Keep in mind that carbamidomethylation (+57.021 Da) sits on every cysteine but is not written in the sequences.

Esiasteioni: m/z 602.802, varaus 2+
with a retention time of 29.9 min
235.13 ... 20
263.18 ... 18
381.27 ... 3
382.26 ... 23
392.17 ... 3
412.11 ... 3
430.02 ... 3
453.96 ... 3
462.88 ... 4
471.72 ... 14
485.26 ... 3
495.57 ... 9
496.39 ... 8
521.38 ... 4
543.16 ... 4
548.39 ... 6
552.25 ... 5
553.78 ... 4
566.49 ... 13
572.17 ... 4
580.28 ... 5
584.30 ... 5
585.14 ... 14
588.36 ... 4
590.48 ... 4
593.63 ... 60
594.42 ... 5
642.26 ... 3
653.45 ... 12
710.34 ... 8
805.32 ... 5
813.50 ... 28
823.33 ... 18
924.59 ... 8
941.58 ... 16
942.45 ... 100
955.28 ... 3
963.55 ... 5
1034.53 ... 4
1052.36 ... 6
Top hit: YVECSALTQK(+6) - confident, 99%
Explained intensity: 76%
Bond coverage: 7 of 9
Measured neutral mass: 1203.589 Da
Residues the ladder does not order: T8-K10
Fragment annotation:
942.45 → y8
593.63 → precursor-H2O(2+)
813.50 → y7
382.26 → y3
235.13 → a2
823.33 → b7
263.18 → b2
471.72 → y8(2+)
566.49 → y5
653.45 → y6
495.57 → y4
924.59 → b8 or y8-H2O
710.34 → b6
548.39 → y5-H2O
805.32 → b7-H2O
552.25 → b4
1034.53 → b9-H2O
521.38 → y9(2+)
392.17 → b3

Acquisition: This sample is of Mus musculus origin. Recorded for this sample: strain: TtT/GF; material: cultured cells; silac mix: vehicle (light) and SB431542 TGFβ receptor I inhibitor (heavy); fraction: fraction 10. Proteins were proteolysed with trypsin. Note that the instrument was LTQ Orbitrap. MS2 resolution: low (0.5 m/z tolerance).